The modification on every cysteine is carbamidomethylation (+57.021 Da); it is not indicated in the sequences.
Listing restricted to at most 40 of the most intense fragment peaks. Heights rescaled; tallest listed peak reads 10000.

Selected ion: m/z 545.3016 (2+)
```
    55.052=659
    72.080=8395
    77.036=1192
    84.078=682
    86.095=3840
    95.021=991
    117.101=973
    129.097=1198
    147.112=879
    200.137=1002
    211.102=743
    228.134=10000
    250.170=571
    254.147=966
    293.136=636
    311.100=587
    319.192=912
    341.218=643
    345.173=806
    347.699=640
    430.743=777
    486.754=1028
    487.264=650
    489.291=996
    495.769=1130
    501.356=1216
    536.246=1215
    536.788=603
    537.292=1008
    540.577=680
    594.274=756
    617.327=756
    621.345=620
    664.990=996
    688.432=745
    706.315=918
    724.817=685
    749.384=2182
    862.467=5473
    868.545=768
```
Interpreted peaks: 72.080 [imm(V)]; 86.095 [imm(L/I)]; 147.112 [y1]; 200.137 [a2]; 228.134 [b2]; 319.192 [y3]; 341.218 [b3]; 486.754 [y9-H2O++]; 495.769 [y9++]; 536.788 [p-NH3++]; 749.384 [y7]; 862.467 [y8]
Proposed sequence: VQLEMLGTAK
P(correct): 99%
Mods: none
Molecular formula: C47H84N12O15S
Precursor mass error: -1.2 ppm
Backbone bonds with an ion: 5 of 9
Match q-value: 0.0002
Protein match: Chaperonin CPN60-like 2 (L484_005105, W9SI39)
Precursor neutral mass: 1088.589 Da
Residues whose order the peaks leave open: E4-G7, T8-A9

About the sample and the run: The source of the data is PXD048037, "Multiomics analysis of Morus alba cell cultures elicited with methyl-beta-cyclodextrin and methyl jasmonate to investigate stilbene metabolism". Material from Morus alba was analysed. The enzyme used for digestion was trypsin. Instrument: 6550 iFunnel Q-TOF LC/MS; fragmentation: CID.